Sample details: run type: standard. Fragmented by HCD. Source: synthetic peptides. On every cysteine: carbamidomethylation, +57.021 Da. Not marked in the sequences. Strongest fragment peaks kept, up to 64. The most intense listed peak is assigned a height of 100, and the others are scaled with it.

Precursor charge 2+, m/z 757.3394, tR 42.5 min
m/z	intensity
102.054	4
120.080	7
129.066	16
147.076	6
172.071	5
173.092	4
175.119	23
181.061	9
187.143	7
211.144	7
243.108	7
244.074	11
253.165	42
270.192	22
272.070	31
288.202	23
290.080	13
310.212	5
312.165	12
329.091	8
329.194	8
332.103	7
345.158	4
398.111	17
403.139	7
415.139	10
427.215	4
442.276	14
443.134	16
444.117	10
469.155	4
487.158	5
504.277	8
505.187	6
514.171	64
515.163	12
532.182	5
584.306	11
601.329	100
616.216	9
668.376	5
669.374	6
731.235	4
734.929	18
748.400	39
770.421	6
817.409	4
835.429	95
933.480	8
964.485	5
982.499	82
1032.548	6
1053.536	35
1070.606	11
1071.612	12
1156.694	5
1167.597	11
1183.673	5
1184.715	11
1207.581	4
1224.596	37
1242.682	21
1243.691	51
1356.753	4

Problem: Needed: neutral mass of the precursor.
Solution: Using (m/z − 1.00728) × 2, the mass is 1512.664 Da.

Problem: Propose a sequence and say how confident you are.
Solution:
  ECGNAFSFPSEIR	99%

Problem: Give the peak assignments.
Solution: a1 = 102.054, immonium F = 120.080, internal GN = 172.071, y1 = 175.119, internal GNA = 243.108, y2-H2O = 270.192, b2-H2O = 272.070, y2 = 288.202, b2 = 290.080, b3-H2O = 329.091, internal CGN = 332.103, internal CGNA = 403.139, internal PSEI = 427.215, b4-H2O = 443.134, b4-NH3 = 444.117, y4 = 504.277, b5-H2O = 514.171, b5 = 532.182, y5-NH3 = 584.306, y5 = 601.329, y6 = 748.400, y7 = 835.429, y8-H2O = 964.485, y8 = 982.499, y9 = 1053.536, y11-NH3 = 1207.581, y11 = 1224.596

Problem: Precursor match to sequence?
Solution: Expected m/z 757.3406; deviation -1.6 ppm.

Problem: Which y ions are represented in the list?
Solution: y1, y2, y4, y5, y6, y7, y8, y9 and y11.